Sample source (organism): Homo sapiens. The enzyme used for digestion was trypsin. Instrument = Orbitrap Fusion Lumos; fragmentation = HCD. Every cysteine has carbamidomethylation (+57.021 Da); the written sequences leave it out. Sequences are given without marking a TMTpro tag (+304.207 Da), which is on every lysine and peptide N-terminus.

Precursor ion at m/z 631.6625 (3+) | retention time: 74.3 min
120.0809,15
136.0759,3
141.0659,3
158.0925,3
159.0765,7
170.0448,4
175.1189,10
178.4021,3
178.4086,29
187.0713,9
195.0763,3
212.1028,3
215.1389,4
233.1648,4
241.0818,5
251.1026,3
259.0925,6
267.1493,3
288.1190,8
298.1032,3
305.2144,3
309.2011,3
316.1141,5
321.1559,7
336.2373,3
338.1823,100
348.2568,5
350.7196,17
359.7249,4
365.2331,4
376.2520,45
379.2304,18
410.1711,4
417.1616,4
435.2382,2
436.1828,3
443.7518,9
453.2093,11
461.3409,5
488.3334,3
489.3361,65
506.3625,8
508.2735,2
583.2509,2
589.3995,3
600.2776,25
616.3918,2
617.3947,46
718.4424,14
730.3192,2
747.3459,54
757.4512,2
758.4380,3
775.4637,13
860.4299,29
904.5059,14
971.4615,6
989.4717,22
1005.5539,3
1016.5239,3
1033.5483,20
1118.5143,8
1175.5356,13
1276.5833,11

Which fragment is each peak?
120.0809 immonium F, 136.0759 immonium Y, 141.0659 int. TG-H2O, 158.0925 y(1)-NH3, 159.0765 int. TG, 175.1189 y(1), 187.0713 int. GE, 241.0818 int. EE-H2O, 259.0925 int. EE, 288.1190 int. TGE, 298.1032 int. GEE-H2O, 305.2144 tag ion, 316.1141 int. GEE, 321.1559 y(2)-NH3, 338.1823 y(2), 348.2568 a(1), 376.2520 b(1), 410.1711 int. FFD, 417.1616 int. TGEE, 436.1828 y(3)-NH3, 453.2093 y(3), 461.3409 a(2), 489.3361 b(2), 583.2509 y(4)-NH3, 589.3995 a(3), 600.2776 y(4), 617.3947 b(3), 718.4424 b(4), 730.3192 y(5)-NH3, 747.3459 y(5), 757.4512 b(5)-H2O, 758.4380 b(5)-NH3, 775.4637 b(5), 860.4299 y(6), 904.5059 b(6), 971.4615 y(7)-H2O, 989.4717 y(7), 1005.5539 a(7), 1016.5239 b(7)-NH3, 1033.5483 b(7), 1118.5143 y(8), 1175.5356 y(9), 1276.5833 y(10)

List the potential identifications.
AIQTGEELFFDYR, probability 99%

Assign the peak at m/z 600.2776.
At m/z 600.2776: y(4), corresponding to the last 4 residues (FDYR), charge 1+.